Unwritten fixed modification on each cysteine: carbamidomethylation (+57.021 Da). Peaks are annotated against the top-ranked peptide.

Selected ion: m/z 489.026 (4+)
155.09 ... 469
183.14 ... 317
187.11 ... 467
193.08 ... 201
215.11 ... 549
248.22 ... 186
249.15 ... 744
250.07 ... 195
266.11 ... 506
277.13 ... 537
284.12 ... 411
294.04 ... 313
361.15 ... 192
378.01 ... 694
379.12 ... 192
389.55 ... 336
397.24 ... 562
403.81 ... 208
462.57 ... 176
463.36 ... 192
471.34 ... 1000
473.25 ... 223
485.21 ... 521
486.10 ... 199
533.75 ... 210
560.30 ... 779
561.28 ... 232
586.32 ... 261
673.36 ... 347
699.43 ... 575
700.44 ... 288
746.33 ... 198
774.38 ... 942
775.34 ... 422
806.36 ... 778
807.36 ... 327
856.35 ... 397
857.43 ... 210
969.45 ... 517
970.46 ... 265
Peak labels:
155.09  y1
284.12  y2
361.15  b3
397.24  y3
403.81  b7 2+
485.21  b8 2+
533.75  b9 2+
560.30  y4
561.28  y4 isotope
673.36  y5
774.38  y6
775.34  y6 isotope
806.36  b7
807.36  b7 isotope
969.45  b8
970.46  b8 isotope
Likeliest peptide: K(+8.01)HSQFIGYPITLYLEK(+8.01)
ID confidence: 0.50
Runners-up: K(+8.01)HSQFLGYPITLYLEK(+8.01) (0.50)
I/L variants: identical fragment masses.
Observed mass: 1952.075 Da

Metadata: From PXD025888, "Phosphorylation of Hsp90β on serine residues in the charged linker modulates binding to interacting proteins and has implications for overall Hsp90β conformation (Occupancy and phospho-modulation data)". Origin (species): Homo sapiens. The instrument used was Orbitrap Fusion. Expect fragment mass errors of up to 0.5 m/z.